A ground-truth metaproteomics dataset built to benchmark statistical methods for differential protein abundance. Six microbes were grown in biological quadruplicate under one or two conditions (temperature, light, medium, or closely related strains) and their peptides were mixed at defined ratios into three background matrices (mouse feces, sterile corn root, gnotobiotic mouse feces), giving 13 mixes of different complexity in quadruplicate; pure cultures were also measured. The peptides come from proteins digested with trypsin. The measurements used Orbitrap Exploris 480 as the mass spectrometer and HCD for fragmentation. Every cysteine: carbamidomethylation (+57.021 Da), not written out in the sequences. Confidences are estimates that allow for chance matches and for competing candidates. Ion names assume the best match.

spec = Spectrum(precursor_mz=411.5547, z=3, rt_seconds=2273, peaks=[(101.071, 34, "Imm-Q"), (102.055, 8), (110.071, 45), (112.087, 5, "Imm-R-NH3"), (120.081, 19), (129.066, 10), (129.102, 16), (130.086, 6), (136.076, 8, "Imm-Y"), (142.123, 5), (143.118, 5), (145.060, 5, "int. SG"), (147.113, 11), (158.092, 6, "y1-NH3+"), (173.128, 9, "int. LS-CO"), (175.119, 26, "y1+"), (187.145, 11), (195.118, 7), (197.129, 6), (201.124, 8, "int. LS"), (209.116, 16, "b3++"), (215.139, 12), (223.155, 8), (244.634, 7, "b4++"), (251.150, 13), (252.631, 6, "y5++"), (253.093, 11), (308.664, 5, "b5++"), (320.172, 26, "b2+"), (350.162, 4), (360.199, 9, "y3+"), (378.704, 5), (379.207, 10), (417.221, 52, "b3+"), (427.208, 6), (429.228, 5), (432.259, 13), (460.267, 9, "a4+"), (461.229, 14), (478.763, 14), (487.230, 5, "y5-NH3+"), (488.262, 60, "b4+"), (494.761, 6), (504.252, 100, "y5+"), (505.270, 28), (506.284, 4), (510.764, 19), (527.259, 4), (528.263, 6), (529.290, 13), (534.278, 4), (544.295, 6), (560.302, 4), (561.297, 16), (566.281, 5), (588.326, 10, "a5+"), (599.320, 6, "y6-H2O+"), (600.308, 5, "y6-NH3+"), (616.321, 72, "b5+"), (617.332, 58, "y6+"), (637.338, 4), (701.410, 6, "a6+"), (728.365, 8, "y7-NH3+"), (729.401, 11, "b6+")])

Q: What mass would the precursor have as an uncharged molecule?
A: Neutral mass = 3 × (m/z − 1.00728) = 1231.642 Da.

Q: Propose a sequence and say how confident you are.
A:
  RYPAQLSGGQR, probability 0.99

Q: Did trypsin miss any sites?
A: Yes; the enzyme missed 1, after R1.